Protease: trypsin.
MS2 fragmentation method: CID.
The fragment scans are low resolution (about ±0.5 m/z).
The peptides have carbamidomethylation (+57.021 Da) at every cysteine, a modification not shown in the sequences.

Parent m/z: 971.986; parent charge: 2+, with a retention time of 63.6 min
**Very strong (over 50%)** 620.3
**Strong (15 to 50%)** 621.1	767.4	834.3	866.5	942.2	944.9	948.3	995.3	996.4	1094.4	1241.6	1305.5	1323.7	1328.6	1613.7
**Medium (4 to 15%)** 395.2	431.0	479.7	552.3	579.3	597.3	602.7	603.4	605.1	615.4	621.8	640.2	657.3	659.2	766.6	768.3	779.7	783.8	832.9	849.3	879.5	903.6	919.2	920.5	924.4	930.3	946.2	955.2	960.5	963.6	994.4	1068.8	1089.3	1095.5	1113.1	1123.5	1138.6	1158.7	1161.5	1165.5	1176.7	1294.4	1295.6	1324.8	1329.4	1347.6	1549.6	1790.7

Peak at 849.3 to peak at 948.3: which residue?
Between the peaks lies a gap of 99.0, matching valine (V), for which the residue mass is 99.1.

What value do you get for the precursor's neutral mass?
The m/z less the proton mass (1.00728), all multiplied by 2, is 1941.957 Da.

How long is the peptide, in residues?
Number of residues: 16.

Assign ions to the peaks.
395.2 is y(3)+, 597.3 is b(5)-H2O+, 603.4 is y(5)-NH3+, 615.4 is b(5)+, 620.3 is y(5)+, 621.1 is y(5)+ M+1, 767.4 is y(6)+, 768.3 is y(6)+ M+1, 849.3 is b(7)+, 866.5 is y(7)+, 920.5 is a(8)+, 930.3 is b(8)-H2O+, 948.3 is b(8)+, 995.3 is y(8)+, 996.4 is y(8)+ M+1, 1094.4 is y(9)+, 1095.5 is y(9)+ M+1, 1158.7 is b(10)-H2O+, 1176.7 is b(10)+, 1241.6 is y(10)+, 1295.6 is a(11)+, 1305.5 is b(11)-H2O+, 1323.7 is b(11)+, 1324.8 is b(11)+ M+1, 1328.6 is y(11)+, 1329.4 is y(11)+ M+1, 1613.7 is y(13)+, 1790.7 is b(15)+

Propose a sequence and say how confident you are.
TIDWVSFVEVM(+15.99)PQNQK(+6.02)
Confidence in the match: almost certain

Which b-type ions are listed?
b5, b7, b8, b10, b11 and b15.